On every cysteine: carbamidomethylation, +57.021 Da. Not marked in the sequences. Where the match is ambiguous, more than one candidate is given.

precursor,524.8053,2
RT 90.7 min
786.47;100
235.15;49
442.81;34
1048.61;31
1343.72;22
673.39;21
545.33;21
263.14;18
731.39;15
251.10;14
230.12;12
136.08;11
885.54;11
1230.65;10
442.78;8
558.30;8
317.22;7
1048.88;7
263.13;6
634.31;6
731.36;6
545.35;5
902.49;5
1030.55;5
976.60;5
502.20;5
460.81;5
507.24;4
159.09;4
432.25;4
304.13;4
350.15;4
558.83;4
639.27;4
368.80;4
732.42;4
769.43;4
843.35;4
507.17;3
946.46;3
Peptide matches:
#1 YVLQLDGLK | very strong, 99%
Modified residues: none; Formula: C49H81N11O14; Precursor error: -0.4 ppm; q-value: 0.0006; Residues the ladder does not order: G7-L8
Peaks accounted for:
  235.15 a2
  263.14 b2
  317.22 y3
  432.25 y4
  545.33 y5
  673.39 y6
  786.47 y7
  885.54 y8
  902.49 b8

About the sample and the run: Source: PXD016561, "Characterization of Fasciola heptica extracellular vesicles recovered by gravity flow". Species sampled: Fasciola hepatica. Extracellular vesicles from 5 h adult worm excretory-secretory culture, concentrated by gravity flow dialysis (1000 kDa) and 0.2 µm filtered; in-solution trypsin digestion, C18 stage tip, nanoLC-ESI-MS/MS on Orbitrap Fusion, Mascot/Scaffold search. Experimental condition: material: extracellular vesicles from excretory-secretory products; time: adult stage, 5 h culture; extract: gravity flow dialysis isolation. Cleavage enzyme: trypsin.